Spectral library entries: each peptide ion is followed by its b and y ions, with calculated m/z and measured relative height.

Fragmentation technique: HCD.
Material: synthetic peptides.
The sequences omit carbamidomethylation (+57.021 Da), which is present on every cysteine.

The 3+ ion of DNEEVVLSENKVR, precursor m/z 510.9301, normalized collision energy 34
[175.119,13] <y1+>
[230.077,26] <b2+>
[258.666,3] <y4++>
[274.187,7] <y2+>
[359.120,6] <b3+>
[366.704,29] <y6++>
[402.282,5] <y3+>
[423.246,44] <y7++>
[472.780,41] <y8++>
[488.162,3] <b4+>
[516.325,21] <y4+>
[522.314,23] <y9++>
[586.835,6] <y10++>
[645.368,20] <y5+>
[651.357,8] <y11++>
[732.400,100] <y6+>
[845.484,81] <y7+>
[944.552,28] <y8+>
[1043.621,5] <y9+>

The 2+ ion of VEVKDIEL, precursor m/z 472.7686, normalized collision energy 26
[132.102,60] <y1+>
[229.118,78] <b2+>
[261.145,6] <y2+>
[328.187,6] <b3+>
[407.221,19] <b7++>
[456.282,8] <b4+>
[489.255,2] <y4+>
[571.309,8] <b5+>
[617.350,33] <y5+>
[716.419,100] <y6+>
[813.435,79] <b7+>
[845.461,36] <y7+>

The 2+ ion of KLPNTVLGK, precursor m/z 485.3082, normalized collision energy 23
[147.113,2] <y1+>
[204.134,5] <y2+>
[242.186,18] <b2+>
[317.218,3] <y3+>
[364.719,11] <y7++>
[421.261,4] <y8++>
[517.334,1] <y5+>
[631.377,1] <y6+>
[653.398,2] <b6+>
[728.430,100] <y7+>
[766.482,3] <b7+>
[823.504,2] <b8+>
[841.514,19] <y8+>

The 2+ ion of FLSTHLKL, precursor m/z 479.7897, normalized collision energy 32
[132.102,22] <y1+>
[260.197,18] <y2+>
[261.160,25] <b2+>
[348.192,7] <b3+>
[349.713,7] <y6++>
[373.281,8] <y3+>
[406.255,9] <y7++>
[510.340,17] <y4+>
[586.298,6] <b5+>
[611.388,10] <y5+>
[698.420,100] <y6+>
[811.504,38] <y7+>

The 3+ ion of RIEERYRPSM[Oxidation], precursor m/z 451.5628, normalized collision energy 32
[166.053,22] <y1+>
[253.085,7] <y2+>
[270.192,16] <b2+>
[342.693,22] <b5++>
[350.138,10] <y3+>
[399.235,100] <b3+>
[413.205,12] <y6++>
[424.225,20] <b6++>
[477.727,53] <y7++>
[502.275,13] <b7++>
[506.239,3] <y4+>
[528.278,22] <b4+>
[550.802,7] <b8++>
[594.318,23] <b9++>
[598.790,11] <y9++>
[669.302,9] <y5+>

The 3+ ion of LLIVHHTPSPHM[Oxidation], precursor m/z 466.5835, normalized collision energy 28
[166.053,53] <y1+>
[227.175,43] <b2+>
[292.628,5] <y5++>
[303.112,10] <y2+>
[340.259,5] <b3+>
[400.165,20] <y3+>
[411.682,5] <y7++>
[480.211,45] <y8++>
[529.745,31] <y9++>
[584.250,35] <y5+>
[586.287,100] <y10++>
[642.830,44] <y11++>
[685.297,19] <y6+>
[822.356,16] <y7+>